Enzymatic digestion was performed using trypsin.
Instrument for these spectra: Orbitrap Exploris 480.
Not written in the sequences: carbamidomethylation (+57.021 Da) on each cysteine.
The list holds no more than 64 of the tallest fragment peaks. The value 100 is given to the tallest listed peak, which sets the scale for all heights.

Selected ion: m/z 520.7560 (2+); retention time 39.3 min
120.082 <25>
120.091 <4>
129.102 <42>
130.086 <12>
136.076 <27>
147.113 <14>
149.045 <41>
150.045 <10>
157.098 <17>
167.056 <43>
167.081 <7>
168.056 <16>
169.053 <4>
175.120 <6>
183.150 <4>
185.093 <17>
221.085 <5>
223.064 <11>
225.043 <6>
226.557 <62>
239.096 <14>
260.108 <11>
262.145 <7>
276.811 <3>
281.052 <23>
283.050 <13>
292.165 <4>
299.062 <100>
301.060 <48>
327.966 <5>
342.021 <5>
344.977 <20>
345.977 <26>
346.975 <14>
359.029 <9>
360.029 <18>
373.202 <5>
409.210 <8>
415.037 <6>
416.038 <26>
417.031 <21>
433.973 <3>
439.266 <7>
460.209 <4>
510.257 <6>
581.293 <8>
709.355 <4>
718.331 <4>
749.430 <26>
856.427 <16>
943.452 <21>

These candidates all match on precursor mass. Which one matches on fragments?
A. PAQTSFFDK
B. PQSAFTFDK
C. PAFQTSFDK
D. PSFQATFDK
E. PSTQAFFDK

Answer: D, PSFQATFDK. Matched b and y fragment ions: 4 for A, 5 for B, 4 for C, 9 for D and 6 for E.

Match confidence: 0.99
Fragment annotation: 120.082 = imm(F), 129.102 = y1-H2O, 130.086 = y1-NH3, 147.113 = y1, 157.098 = a2, 167.081 = b2-H2O, 185.093 = b2, 262.145 = y2, 409.210 = y3, 510.257 = y4, 581.293 = y5, 709.355 = y6, 856.427 = y7, 943.452 = y8